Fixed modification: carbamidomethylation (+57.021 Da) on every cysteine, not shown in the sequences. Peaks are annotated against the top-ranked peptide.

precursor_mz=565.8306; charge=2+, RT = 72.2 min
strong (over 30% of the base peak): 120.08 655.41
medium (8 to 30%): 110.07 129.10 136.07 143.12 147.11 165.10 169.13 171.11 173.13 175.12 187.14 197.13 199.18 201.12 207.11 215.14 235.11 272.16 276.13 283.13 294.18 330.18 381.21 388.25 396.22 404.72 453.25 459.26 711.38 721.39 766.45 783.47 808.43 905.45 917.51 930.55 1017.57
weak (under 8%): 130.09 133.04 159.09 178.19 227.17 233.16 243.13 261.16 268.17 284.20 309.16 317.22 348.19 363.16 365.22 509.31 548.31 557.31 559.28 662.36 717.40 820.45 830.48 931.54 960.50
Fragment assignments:
y1	147.11
y3	317.22
y4	388.25
y7	655.41
y8	783.47
y9	930.55
y10	1017.57
b2	201.12
b3	348.19
y1-18	129.10
y1-17	130.09
y8-17	766.45
b3-18	330.18
a2	173.13
internal-PAV	268.17
internal-SFQ	363.16
internal-QPAV	396.22
internal-PAVAGI	509.31
F immonium	120.08
Likeliest peptide: ISFQPAVAGIK - high
Modified residues: none | Elemental formula: C53H87N13O14 | Calculated monoisotopic mass: 1129.6495 Da | Mass error: -2.6 ppm | From protein: Integral membrane protein 2C (ITM2C, Q9NQX7) | Position in protein: 4-14 | Species: Homo sapiens | Measured neutral mass: 1129.647 Da | Order not shown by the fragments: P5-V7, G9-I10

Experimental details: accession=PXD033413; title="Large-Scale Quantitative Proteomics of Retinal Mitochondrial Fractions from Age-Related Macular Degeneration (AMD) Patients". Source species: Homo sapiens. Recorded for this sample: material: retinal pigment epithelium, organelle-enriched fraction; clinical group: no AMD (Minnesota Grading System stage 1). Digestion was done with trypsin. Data acquired on Orbitrap Fusion Lumos.